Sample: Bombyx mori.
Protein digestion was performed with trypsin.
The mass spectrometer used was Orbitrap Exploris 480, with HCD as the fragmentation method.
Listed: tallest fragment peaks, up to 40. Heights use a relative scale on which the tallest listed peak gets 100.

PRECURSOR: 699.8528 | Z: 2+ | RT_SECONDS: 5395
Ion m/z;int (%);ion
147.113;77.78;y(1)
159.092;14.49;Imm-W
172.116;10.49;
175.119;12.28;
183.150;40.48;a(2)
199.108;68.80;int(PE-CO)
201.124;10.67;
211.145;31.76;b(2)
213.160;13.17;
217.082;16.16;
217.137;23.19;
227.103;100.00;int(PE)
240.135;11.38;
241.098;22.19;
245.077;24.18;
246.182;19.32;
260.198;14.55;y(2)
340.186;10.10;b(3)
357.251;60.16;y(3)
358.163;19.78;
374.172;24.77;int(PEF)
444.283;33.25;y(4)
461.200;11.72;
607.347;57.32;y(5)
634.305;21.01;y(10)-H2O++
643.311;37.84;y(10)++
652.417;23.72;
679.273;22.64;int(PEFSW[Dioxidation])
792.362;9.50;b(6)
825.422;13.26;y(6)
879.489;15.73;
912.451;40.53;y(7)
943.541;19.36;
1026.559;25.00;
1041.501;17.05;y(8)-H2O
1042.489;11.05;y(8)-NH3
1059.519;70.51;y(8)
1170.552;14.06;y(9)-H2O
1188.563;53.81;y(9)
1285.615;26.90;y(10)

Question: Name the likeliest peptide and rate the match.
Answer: IPEFSW[Dioxidation]YSPIK
Estimated confidence: 0.90

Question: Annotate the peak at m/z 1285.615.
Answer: The ion observed at m/z 1285.615 is y(10). It represents the last 10 residues (PEFSWYSPIK), charge 1+.

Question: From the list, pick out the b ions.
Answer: b2, b3 and b6.

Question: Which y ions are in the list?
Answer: y1, y2, y3, y4, y5, y6, y7, y8, y9 and y10.

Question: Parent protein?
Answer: Sex-specific storage-protein 2 (SP2, P20613), residues 288 to 298; the same sequence is also encoded elsewhere (other genes: 4).